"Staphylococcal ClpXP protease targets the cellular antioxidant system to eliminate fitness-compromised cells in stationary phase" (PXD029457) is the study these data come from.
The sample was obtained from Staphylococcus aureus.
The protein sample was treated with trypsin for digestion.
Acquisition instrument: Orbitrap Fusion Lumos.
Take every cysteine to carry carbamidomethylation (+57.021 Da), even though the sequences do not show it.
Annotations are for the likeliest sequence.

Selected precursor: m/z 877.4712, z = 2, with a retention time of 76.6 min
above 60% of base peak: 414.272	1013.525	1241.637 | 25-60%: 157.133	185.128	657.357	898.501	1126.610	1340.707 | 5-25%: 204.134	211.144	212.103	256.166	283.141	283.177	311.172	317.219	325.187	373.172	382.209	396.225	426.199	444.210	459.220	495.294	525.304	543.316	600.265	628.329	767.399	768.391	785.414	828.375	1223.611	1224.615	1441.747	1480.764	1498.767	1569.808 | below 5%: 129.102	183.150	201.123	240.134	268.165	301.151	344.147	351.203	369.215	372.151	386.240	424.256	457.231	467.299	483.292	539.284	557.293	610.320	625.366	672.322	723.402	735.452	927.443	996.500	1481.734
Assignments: y2 +GK = 204.134 | y3 +I = 317.219 | y4 +P = 414.272 | y5 +E = 543.316 | y6 +N = 657.357 | y7 +Q = 785.414 | y8 +L = 898.501 | y9 +D = 1013.525 | y10 +I = 1126.610 | y11 +D = 1241.637 | y12 +V = 1340.707 | y13 +T = 1441.747 | y14 +G = 1498.767 | y15 +A = 1569.808 | b2 +AL = 185.128 | b3 +A = 256.166 | b7 = 628.329 | y1-H2O = 129.102 | y5-H2O = 525.304 | y7-H2O = 767.399 | y7-NH3 = 768.391 | y9-NH3 = 996.500 | y11-NH3 = 1224.615 | y14-H2O = 1480.764 | b5-H2O = 396.225 | b6-H2O = 495.294 | b7-H2O = 610.320 | b8-H2O = 723.402 | a2 = 157.133 | int(PI-CO) = 183.150 | int(TV) = 201.123 | int(PI) = 211.144 | int(PIG) = 268.165 | int(DID) = 344.147 | int(QNE) = 372.151 | int(GTVD) = 373.172 | int(DIDL) = 457.231
Call: ALAGTVDIDLQNEPIGK - 99%
Mods: none; Theoretical neutral mass: 1752.9258 Da; Explained intensity: 82%; From protein: Aconitate hydratase A (acnA, P63433); Position in protein: 567-583; Organism: Staphylococcus aureus; Neutral mass: 1752.928 Da; Peptide ends: one end was not made by the enzyme; Stretches of unproven order: A1-L2, G16-K17